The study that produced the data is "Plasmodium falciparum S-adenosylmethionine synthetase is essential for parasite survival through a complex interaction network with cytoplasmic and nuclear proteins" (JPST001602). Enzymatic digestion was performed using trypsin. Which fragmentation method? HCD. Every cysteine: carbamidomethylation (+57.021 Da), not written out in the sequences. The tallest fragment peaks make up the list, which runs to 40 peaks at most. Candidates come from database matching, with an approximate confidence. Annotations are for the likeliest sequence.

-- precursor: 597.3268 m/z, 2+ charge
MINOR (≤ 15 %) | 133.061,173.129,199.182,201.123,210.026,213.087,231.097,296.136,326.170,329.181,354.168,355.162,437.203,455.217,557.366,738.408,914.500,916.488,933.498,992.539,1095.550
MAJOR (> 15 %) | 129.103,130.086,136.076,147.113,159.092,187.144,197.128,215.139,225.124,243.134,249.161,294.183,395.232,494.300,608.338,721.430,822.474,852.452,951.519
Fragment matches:
y1-18	129.103
y1-17	130.086
y1	147.113
VT-28 internal	173.129
VT internal	201.123
ET-18 internal	213.087
a2	215.139
b2-18	225.124
ET internal	231.097
b2	243.134
y2	294.183
TLN internal	329.181
b3-18	354.168
y3	395.232
b4-18	455.217
y4	494.300
y5	608.338
y6	721.430
y7	822.474
y8-18	933.498
y8	951.519
Top candidate: ELETLNVTFK, 0.99
Formula: C54H88N12O18
Matched intensity: 58%
Bonds covered: 8 of 9
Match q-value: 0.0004
Observed mass: 1192.639 Da
Order taken from the database: E1-L2